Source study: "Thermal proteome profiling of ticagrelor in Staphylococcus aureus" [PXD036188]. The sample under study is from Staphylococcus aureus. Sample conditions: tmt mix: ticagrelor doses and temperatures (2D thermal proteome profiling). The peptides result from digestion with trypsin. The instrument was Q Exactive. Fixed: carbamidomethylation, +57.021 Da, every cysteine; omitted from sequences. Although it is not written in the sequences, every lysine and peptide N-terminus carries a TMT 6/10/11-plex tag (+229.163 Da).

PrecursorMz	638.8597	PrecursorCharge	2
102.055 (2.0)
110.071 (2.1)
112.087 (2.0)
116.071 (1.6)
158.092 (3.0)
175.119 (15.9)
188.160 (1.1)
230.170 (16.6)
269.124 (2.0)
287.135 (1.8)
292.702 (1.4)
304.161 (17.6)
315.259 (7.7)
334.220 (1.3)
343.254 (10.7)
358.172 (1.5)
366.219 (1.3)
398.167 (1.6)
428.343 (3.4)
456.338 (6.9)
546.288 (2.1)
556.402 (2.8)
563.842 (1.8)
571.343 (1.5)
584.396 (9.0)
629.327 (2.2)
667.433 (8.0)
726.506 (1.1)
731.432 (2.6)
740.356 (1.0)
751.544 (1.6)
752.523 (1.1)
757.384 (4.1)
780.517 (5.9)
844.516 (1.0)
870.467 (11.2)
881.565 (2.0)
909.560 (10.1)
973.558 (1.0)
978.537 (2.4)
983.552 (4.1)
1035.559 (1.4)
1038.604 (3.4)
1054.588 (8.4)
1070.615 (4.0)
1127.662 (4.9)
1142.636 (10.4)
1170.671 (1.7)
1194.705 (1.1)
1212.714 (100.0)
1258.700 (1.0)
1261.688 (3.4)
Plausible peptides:
- IIQM(+15.99)LEER (99%)
Calculated monoisotopic mass: 1275.7060 Da
Intensity explained: 48%
Backbone bonds with an ion: 7 of 7
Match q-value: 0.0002
Neutral mass: 1275.705 Da
Stretches of unproven order: none
Annotated peaks: 304.161: y2 | 230.170: tag ion | 175.119: y1 | 870.467: y7-CH4SO | 343.254: b1 | 909.560: b6-CH4SO | 584.396: b3 | 667.433: b4-CH4SO | 315.259: a1 | 456.338: b2 | 780.517: b5-CH4SO | 757.384: y6-CH4SO | 428.343: a2 | 1038.604: b7-CH4SO | 158.092: y1-NH3 | 556.402: a3 | 731.432: b4 | 629.327: y5-CH4SO | 546.288: y4 | 112.087: imm R-NH3 | 102.055: imm E | 287.135: y2-NH3 | 844.516: b5 | 973.558: b6